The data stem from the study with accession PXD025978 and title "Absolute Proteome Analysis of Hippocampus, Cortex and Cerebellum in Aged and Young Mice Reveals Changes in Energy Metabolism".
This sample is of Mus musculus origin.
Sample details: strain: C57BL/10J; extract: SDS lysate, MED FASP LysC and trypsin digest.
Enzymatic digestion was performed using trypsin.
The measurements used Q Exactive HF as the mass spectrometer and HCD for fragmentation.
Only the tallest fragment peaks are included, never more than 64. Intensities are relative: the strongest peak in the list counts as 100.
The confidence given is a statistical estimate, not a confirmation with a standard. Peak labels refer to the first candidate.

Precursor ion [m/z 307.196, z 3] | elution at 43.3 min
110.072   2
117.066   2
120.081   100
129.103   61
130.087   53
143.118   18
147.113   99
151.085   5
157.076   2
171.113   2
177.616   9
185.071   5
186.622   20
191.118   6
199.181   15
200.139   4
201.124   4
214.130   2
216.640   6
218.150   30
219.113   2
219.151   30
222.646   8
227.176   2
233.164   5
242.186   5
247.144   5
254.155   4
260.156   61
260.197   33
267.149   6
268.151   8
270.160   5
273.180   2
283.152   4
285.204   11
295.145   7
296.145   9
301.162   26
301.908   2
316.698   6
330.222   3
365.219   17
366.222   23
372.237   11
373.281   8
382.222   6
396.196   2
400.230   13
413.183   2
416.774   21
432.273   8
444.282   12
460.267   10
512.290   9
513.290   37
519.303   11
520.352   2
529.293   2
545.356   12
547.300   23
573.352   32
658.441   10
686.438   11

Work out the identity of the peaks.
147.113 y1 +K
260.197 y2 +I
373.281 y3 +I
520.352 y4 +F
416.774 y7 2+ +GRV
301.162 b3 +SGR
151.085 b3 2+
400.230 b4 +V
547.300 b5 +F
129.103 y1-H2O
130.087 y1-NH3
242.186 y2-H2O
283.152 b3-H2O
382.222 b4-H2O
529.293 b5-H2O
117.066 a2
372.237 a4
519.303 a5
199.181 int. II-CO
214.130 int. GR
219.151 int. VF-CO
227.176 int. II
247.144 int. VF
460.267 int. GRVF
120.081 immonium F

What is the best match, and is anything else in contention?
SGRVFIIK
ID confidence: almost certain

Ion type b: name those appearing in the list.
b3, b4 and b5.